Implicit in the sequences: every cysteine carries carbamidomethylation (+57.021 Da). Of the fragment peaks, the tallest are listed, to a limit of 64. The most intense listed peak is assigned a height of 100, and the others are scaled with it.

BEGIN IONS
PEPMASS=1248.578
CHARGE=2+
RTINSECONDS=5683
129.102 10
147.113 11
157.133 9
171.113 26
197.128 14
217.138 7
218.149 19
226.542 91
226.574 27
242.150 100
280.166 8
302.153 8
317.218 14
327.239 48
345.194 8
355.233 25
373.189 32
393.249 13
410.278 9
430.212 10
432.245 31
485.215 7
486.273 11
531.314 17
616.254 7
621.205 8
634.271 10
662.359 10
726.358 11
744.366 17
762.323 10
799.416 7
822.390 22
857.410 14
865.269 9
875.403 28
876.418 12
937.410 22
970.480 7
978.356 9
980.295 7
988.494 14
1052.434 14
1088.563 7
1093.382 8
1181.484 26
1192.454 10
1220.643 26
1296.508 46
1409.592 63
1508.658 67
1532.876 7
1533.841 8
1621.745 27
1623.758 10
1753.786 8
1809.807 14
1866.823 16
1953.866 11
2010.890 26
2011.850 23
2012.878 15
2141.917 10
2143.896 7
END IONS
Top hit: LGAIMGSGGMIVLDEDDCMVDVAK
Assignment confidence: 0.99
Other possibilities: none
Modifications: only the fixed ones
Molecular formula: C103H174N26O37S4
Monoisotopic mass: 2495.1416 Da
Share of listed intensity explained: 67%
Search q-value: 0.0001
Protein: NADH:ubiquinone oxidoreductase, NADH-binding (51 kD) subunit (Ferpe_1118, H9UCH6)
Stretches of unproven order: L1-G2
Peak annotations: 129.102 y1-H2O+, 147.113 y1+, 171.113 b2+, 218.149 y2+, 242.150 b3+, 302.153 internal IMG, 317.218 y3+, 327.239 a4+, 355.233 b4+, 373.189 internal GAIM, 432.245 y4+, 486.273 b5+, 531.314 y5+, 662.359 y6+, 726.358 b9-H2O+, 744.366 b9+, 822.390 y7+, 857.410 b10-H2O+, 875.403 b10+, 937.410 y8+, 970.480 b11-H2O+, 988.494 b11+, 1052.434 y9+, 1181.484 y10+, 1296.508 y11+, 1409.592 y12+, 1508.658 y13+, 1621.745 y14+, 1809.807 y16+, 1866.823 y17+, 1953.866 y18+, 2010.890 y19+, 2141.917 y20+

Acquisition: Derived from Fervidobacterium pennivorans DSM 9078. Conditions of this sample: strain: DSM 9078; genome: CP003260. The protease here was trypsin. Instrument of acquisition: Orbitrap Exploris 480.